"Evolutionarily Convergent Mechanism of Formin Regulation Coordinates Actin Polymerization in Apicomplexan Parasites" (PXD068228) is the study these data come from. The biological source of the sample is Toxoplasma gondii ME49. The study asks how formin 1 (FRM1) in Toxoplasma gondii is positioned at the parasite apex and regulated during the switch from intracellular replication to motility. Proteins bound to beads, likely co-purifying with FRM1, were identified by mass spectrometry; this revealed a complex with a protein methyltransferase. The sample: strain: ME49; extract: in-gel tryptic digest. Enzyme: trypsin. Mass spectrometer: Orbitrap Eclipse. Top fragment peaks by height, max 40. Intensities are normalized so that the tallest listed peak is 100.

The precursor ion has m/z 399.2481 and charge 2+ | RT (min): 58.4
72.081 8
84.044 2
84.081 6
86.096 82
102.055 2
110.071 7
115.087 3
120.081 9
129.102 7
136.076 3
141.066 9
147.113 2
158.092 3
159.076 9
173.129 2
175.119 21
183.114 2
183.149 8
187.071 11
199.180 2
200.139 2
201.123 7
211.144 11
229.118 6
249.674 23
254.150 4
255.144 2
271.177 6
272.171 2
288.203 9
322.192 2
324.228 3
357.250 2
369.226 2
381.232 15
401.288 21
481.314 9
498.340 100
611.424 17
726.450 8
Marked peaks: [(175.119, "y1"), (288.203, "y2"), (401.288, "y3"), (498.340, "y4"), (249.674, "y4++"), (611.424, "y5"), (726.450, "y6"), (187.071, "b2"), (158.092, "y1-NH3"), (271.177, "y2-NH3"), (481.314, "y4-NH3"), (159.076, "a2"), (183.149, "int LP-CO"), (201.123, "int DL-CO"), (211.144, "int LP"), (229.118, "int DL"), (324.228, "int LPL"), (86.096, "L/I immonium")]
Plausible peptides:
1. ADLPLLR (prob. 99%)
Mods: none; Chemical formula: C36H64N10O10; Calculated monoisotopic mass: 796.4807 Da; Backbone bonds with an ion: 6 of 6; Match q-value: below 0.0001; Protein: AMP-binding enzyme domain-containing protein (TGME49_310080, A0A125YRV0); Protein's organism: Toxoplasma gondii; Neutral mass: 796.482 Da